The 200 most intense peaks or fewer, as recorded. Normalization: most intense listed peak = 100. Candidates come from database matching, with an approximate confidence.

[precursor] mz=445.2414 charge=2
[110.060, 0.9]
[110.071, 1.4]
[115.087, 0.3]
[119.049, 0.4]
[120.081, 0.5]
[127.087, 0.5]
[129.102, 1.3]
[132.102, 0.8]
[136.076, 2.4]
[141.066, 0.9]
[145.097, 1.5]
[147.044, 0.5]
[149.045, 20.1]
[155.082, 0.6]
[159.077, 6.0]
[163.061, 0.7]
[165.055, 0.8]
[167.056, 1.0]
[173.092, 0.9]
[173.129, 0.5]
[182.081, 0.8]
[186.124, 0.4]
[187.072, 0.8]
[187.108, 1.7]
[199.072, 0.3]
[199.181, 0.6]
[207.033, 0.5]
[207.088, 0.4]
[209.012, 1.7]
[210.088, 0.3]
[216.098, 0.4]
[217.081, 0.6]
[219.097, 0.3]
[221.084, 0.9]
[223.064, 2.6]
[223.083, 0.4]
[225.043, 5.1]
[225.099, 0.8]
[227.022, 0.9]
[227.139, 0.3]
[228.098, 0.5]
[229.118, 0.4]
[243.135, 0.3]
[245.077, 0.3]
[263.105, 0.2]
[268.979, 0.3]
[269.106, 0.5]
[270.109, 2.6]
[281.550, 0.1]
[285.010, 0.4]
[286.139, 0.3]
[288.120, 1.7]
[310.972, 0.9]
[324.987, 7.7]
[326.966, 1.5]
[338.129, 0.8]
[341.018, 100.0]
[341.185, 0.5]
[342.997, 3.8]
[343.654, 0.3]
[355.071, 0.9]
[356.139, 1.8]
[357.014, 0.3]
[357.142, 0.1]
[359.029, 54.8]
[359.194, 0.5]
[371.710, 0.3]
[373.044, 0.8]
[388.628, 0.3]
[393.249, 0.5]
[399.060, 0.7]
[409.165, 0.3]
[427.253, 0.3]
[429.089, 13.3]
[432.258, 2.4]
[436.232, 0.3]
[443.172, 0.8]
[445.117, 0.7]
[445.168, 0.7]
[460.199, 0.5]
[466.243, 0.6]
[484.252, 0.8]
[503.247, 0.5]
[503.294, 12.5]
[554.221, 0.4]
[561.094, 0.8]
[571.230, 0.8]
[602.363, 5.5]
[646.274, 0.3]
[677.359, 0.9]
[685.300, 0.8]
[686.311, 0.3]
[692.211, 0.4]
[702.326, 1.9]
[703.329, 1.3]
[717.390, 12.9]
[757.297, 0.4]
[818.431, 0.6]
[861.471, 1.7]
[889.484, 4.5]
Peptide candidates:
1) ATDVASRGL (confidence 90%)
Mods: none; Elemental formula: C36H64N12O14; Monoisotopic mass: 888.4665 Da; Bond coverage: 6 of 8; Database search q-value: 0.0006; Residues whose order the peaks leave open: S6-G8
Interpreted peaks: 132.102 = y1 +L; 432.258 = y4 +SRG; 503.294 = y5 +A; 602.363 = y6 +V; 717.390 = y7 +D; 818.431 = y8 +T; 173.092 = b2 +AT; 288.120 = b3 +D; 155.082 = b2-H2O; 270.109 = b3-H2O; 145.097 = a2; 436.232 = precursor-H2O^2

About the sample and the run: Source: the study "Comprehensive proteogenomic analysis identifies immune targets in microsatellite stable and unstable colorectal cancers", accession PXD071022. Taxon: Homo sapiens. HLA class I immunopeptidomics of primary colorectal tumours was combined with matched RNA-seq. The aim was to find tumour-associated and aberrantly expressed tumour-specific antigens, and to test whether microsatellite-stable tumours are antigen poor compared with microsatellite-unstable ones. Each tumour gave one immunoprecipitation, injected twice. Recorded for this sample: material: primary tumor tissue (colon); clinical group: colorectal adenocarcinoma; extract: HLA class I peptides (W6/32 immunoprecipitation). The peptides were analyzed without enzymatic digestion. Which instrument? Orbitrap Ascend.